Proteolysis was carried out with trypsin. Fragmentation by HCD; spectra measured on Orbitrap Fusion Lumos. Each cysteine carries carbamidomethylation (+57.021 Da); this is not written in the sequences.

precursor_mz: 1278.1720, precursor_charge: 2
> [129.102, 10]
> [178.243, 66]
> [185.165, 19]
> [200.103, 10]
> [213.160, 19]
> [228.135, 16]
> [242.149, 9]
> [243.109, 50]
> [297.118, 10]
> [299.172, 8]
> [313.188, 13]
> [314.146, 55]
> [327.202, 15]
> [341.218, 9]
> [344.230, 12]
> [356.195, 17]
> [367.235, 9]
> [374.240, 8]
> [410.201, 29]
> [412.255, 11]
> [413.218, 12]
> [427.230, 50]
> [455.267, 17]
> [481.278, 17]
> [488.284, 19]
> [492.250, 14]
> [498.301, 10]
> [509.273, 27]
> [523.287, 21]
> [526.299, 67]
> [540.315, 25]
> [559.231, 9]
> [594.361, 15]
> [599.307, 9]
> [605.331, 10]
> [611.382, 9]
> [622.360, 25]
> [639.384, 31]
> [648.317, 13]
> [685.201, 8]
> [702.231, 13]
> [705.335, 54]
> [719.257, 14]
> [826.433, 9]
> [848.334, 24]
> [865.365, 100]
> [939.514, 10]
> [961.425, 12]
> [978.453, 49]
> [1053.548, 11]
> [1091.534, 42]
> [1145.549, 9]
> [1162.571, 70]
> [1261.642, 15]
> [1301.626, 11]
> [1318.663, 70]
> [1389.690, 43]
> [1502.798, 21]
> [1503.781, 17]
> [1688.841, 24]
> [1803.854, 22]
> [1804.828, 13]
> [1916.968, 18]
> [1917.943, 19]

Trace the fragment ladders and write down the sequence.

The 2+ precursor at m/z 1278.1720 corresponds to a neutral mass of 2554.329 Da.

y ladder from the C-terminus, baseline water + proton = 19.018:
y? 374.240: +355.222 = a gap, not read here
y? 488.284: +114.044 = N
y? 648.317: +160.033 = C(+57.02)
y? 705.335: +57.018 = G
y? 865.365: +160.030 = C(+57.02)
y? 978.453: +113.088 = L/I
y? 1091.534: +113.081 = L/I
y? 1162.571: +71.037 = A
y? 1261.642: +99.071 = V
y? 1318.663: +57.021 = G
y? 1389.690: +71.027 = A
y? 1688.841: +299.151 = a gap, perhaps L/I + W
y? 1803.854: +115.013 = D
From the final y ion to the full peptide (MH+): 751.48 = a gap, not read here

The b ladder begins at 1.007 (a proton) and is read from the N-terminus:
b2 213.160: +212.153 = a gap, perhaps L/I + V
b3 327.202: +114.042 = N
b4 455.267: +128.065 = Q
b5 526.299: +71.032 = A
b6 639.384: +113.085 = L/I
b? 1053.548: +414.164 = a gap, not read here

Between the cleavages of b 639.384 and y 1803.854, by the precursor mass: 113.11 = L/I
Between the cleavages of b 1053.548 and y 1688.841, by the precursor mass: 186.04 = a gap, perhaps A + D, or E + G
Between the cleavages of b 1053.548 and y 1389.690, by the precursor mass: 113.11 = L/I

These singly charged ions give only part of the sequence: [212.153 Da]NQALLD[186.04 Da]LAGVALLCGCN[355.222 Da]. L stands for leucine or isoleucine, which have the same mass.

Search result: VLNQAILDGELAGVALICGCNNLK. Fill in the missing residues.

VL weighs 212.152, for the gap of 212.153.
GE weighs 186.064, for the gap of 186.04.
NLK weighs 355.222, for the gap of 355.222.
The whole peptide comes to 2554.325 Da, against 2554.329 measured.

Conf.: 99%
Annotated peaks:
  374.240 y3
  488.284 y4
  648.317 y5
  705.335 y6
  865.365 y7
  978.453 y8
  1091.534 y9
  1162.571 y10
  1261.642 y11
  1318.663 y12
  1389.690 y13
  1502.798 y14
  1688.841 y16
  1803.854 y17
  1916.968 y18
  213.160 b2
  327.202 b3
  455.267 b4
  526.299 b5
  639.384 b6
  1053.548 b10
  129.102 y1-H2O
  848.334 y7-NH3
  961.425 y8-NH3
  1145.549 y10-NH3
  1301.626 y12-NH3
  509.273 b5-NH3
  622.360 b6-NH3
  185.165 a2
  498.301 a5
  200.103 internal QA
  228.135 internal LN
  242.149 internal LAG
  243.109 internal NQ
  299.172 internal AGVA
  313.188 internal QAI
  314.146 internal NQA
  341.218 internal LAGV
  356.195 internal LNQ
  427.230 internal LNQA